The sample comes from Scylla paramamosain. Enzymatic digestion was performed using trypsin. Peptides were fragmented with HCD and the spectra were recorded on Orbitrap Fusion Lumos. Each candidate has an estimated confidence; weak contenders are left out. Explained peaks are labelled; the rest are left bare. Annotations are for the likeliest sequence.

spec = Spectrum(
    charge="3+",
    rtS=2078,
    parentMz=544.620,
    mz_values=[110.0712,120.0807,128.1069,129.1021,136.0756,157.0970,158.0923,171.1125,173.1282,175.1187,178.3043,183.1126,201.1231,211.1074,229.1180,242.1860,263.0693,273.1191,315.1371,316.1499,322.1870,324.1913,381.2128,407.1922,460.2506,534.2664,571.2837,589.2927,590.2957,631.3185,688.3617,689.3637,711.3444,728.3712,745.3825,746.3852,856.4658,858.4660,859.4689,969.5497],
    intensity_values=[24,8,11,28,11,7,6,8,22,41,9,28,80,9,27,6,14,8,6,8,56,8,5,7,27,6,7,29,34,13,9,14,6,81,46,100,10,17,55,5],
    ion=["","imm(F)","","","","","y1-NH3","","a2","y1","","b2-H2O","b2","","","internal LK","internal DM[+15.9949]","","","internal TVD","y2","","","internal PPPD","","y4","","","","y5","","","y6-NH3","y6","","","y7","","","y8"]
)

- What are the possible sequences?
  VTTVDM[+15.9949]LKPPPDFR
Est. probability: 0.99
Also possible: none close